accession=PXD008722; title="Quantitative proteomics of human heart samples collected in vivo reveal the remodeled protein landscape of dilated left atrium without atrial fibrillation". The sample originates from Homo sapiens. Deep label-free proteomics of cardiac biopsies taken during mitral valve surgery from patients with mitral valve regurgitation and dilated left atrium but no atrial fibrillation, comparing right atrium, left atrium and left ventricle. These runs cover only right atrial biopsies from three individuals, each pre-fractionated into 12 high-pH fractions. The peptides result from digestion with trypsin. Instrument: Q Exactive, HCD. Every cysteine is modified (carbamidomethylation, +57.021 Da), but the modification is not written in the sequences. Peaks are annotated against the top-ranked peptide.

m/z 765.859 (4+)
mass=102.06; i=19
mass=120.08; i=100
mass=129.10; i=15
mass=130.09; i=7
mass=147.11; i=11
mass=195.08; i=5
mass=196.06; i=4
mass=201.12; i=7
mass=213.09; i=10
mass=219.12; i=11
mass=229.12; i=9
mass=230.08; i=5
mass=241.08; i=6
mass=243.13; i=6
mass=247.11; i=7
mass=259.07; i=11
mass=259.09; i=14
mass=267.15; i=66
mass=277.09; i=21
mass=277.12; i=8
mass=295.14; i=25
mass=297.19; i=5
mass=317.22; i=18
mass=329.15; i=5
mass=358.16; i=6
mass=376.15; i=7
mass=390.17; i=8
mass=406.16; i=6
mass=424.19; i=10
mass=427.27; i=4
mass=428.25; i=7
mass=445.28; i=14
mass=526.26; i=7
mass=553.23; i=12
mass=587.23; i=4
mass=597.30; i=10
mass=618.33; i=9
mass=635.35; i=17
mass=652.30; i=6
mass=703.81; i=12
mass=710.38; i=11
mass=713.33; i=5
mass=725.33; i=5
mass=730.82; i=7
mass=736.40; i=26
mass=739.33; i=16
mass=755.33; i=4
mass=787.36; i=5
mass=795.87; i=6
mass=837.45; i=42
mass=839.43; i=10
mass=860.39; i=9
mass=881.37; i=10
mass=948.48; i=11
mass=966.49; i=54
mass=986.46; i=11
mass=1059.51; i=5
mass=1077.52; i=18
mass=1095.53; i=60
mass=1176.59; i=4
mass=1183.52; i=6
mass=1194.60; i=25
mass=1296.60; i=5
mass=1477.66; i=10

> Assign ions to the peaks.
147.11 y(1)
317.22 y(3)
445.28 y(4)
635.35 y(5)
736.40 y(6)
837.45 y(7)
966.49 y(8)
1095.53 y(9)
1194.60 y(10)
295.14 b(2)
424.19 b(3)
553.23 b(4)
652.30 b(5)
881.37 b(7)
703.81 b(12)++
1477.66 b(13)
739.33 b(13)++
795.87 b(14)++
860.39 b(15)++
129.10 y(1)-H2O
130.09 y(1)-NH3
427.27 y(4)-H2O
428.25 y(4)-NH3
618.33 y(5)-NH3
948.48 y(8)-H2O
1077.52 y(9)-H2O
1176.59 y(10)-H2O
730.82 b(13)-NH3++
787.36 b(14)-NH3++
267.15 a(2)
201.12 EV-CO internal
213.09 DP internal
219.12 M(ox)V-CO internal
229.12 EV internal
230.08 ND internal
241.08 EE-H2O internal
243.13 LE internal
247.11 M(ox)V internal
259.07 EM(ox)-H2O internal
259.09 EE internal
277.09 EM(ox) internal
277.12 FE internal
297.19 PAK internal
329.15 VND internal
358.16 EEV internal
376.15 EM(ox)V internal
390.17 LEM(ox) internal
406.16 FEE internal
526.26 PAKND internal
597.30 PAKNDA internal
102.06 E immonium
120.08 F immonium

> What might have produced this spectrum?
1. FFEEVNDPAKNDALEM(ox)VEETTW(kyn)QGLK (very likely)

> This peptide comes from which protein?
Very long-chain specific acyl-CoA dehydrogenase, mitochondrial (ACADVL, P49748), residues 112 to 137.

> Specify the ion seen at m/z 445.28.
mz=445.28; ion=y(4); description=the last 4 residues (QGLK), charge 1+

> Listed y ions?
y1, y3, y4, y5, y6, y7, y8, y9 and y10.

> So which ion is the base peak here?
The m/z 120.08 peak is F immonium, meaning the immonium ion of phenylalanine.